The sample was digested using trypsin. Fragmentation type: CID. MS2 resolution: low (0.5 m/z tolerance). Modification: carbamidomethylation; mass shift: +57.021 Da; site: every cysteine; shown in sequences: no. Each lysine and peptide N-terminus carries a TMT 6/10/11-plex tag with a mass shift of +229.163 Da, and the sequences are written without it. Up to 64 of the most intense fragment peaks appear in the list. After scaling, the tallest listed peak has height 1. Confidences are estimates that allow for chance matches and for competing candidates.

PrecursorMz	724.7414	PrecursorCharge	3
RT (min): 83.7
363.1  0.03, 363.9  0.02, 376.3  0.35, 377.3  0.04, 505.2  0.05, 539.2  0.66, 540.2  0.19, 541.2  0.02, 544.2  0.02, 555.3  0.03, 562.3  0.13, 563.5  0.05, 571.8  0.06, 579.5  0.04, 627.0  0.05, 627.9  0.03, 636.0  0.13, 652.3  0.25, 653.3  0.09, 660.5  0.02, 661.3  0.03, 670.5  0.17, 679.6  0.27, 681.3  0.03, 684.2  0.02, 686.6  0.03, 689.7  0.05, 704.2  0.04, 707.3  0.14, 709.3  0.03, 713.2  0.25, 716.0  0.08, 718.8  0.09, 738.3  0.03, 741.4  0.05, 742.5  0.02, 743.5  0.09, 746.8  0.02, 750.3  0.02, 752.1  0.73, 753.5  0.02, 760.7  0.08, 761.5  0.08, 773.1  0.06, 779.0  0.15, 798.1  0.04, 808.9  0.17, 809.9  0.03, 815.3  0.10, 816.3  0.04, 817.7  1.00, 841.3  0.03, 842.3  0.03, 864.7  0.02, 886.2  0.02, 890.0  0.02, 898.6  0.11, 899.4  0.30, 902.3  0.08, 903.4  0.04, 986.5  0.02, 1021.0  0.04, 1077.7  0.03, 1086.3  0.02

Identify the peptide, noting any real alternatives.
VIIWTENGQSYIYK [99%]

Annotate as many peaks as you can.
376.3,y1
377.3,y1 isotope
539.2,y2
540.2,y2 isotope
544.2,y7++
555.3,b3
571.8,b8++
636.0,b9++
652.3,y3
653.3,y3 isotope
670.5,b10-H2O++
679.6,b10++
707.3,y10-H2O++
718.8,p-H2O+++
741.4,b4
742.5,b4 isotope
752.1,b11-H2O++
760.7,b11++
815.3,y4
816.3,y4 isotope
817.7,b12++
899.4,b13++
902.3,y5
903.4,y5 isotope

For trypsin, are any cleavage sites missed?
Missed cleavages: none.

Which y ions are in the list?
y1, y2, y3, y4, y5 and y7.